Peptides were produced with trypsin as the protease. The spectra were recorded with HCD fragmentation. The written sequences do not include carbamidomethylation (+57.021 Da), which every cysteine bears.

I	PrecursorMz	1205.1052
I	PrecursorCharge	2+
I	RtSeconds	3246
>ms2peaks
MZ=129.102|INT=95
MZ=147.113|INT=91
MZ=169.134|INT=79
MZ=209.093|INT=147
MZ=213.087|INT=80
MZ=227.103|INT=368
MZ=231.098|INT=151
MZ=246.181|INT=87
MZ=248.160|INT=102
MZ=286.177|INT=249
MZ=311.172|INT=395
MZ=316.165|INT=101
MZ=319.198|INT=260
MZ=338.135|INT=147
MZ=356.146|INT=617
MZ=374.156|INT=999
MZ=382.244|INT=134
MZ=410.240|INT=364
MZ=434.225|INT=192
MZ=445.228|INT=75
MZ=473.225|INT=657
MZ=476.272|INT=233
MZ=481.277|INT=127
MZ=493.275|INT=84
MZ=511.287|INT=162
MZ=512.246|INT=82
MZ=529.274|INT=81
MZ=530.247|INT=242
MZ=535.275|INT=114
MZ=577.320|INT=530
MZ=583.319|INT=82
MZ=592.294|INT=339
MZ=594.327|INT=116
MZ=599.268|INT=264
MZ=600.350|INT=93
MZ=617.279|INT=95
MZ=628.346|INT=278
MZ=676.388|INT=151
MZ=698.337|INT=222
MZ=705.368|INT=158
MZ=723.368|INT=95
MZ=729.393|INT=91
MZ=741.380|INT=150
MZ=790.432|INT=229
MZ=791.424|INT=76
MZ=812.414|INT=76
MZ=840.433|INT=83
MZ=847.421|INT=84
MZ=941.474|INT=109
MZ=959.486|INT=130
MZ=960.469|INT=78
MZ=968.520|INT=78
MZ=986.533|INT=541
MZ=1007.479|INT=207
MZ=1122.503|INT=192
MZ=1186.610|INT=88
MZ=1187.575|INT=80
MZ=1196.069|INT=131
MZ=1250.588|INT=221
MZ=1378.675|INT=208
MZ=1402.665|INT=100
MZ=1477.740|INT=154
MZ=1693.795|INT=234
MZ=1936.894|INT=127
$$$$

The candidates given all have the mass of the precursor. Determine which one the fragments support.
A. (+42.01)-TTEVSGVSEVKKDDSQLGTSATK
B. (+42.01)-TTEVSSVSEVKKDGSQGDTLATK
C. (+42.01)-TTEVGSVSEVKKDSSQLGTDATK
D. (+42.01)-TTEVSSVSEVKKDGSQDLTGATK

(+42.01)-TTEVGSVSEVKKDSSQLGTDATK, option C. Matched ions (b and y): 7 for A, 6 for B, 10 for C and 6 for D.

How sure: 99%
Annotated peaks:
y1-H2O: 129.10
y1: 147.11
b2-H2O: 227.10
y2: 248.16
y3: 319.20
b3-H2O: 356.15
b3: 374.16
y4: 434.23
a4: 445.23
b4: 473.23
b5: 530.25
y5: 535.28
y6: 592.29
b6-H2O: 599.27
b6: 617.28
b7-H2O: 698.34